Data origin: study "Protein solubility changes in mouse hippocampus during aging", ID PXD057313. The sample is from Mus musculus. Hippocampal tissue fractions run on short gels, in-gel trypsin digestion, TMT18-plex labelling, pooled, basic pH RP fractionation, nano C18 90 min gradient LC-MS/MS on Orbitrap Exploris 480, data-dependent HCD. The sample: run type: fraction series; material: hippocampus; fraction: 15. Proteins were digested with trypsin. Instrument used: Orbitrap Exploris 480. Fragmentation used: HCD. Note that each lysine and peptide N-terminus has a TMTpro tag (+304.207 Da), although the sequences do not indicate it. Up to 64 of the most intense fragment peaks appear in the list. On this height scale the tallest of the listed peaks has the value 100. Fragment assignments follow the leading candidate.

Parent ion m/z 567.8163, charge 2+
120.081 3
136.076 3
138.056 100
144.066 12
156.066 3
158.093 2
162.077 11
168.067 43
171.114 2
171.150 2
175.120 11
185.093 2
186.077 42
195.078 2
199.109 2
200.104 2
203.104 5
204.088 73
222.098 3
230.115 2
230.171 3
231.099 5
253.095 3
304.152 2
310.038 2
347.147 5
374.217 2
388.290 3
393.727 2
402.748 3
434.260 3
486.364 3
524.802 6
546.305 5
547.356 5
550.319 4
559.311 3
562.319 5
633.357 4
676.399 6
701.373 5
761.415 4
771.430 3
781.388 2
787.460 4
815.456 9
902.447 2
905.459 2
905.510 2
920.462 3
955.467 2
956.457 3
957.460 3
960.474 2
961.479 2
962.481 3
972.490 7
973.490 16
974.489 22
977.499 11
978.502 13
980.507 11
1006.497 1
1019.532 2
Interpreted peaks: 175.120 -> y1 +R | 374.217 -> y3 +QA | 701.373 -> y6 +QAQ | 434.260 -> b1 +E | 562.319 -> b2 +Q | 633.357 -> b3 +A | 761.415 -> b4 +Q | 158.093 -> y1-NH3
Leading candidate: EQAQQAR [good]
Formula: C40[13C]7H80N14[15N]2O16
Calculated mass: 1133.6114 Da
Mass error: +5.9 ppm
Explained intensity: 7%
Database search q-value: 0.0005
Order taken from the database: Q5-A6